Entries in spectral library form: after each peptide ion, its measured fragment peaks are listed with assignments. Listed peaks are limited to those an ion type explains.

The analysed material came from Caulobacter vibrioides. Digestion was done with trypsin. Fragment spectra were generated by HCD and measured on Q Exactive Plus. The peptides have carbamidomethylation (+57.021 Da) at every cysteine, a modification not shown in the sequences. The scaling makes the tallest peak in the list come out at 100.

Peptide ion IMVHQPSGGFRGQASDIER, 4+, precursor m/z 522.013
175.1190	23	y1
209.1398	5	internal VH-CO
217.1368	27	a2
237.1344	28	internal VH
245.1320	4	b2
266.1246	23	internal HQ
304.1602	3	y2
365.1933	15	internal VHQ
368.1744	16	internal MVH
417.2455	21	y3
496.2326	7	internal MVHQ
581.2828	12	y16+++
609.3118	4	b5
618.3088	4	y11++
618.8109	5	y11++ isotope
646.8181	17	y12++
690.3382	16	y6
729.8602	7	y14-H2O++
730.3502	9	y14-NH3++
738.8625	100	y14++
793.8818	6	y15-H2O++
794.3802	14	y15-NH3++
802.8911	29	y15++
871.4177	7	y16++
875.4210	5	y8
Conf.: 99%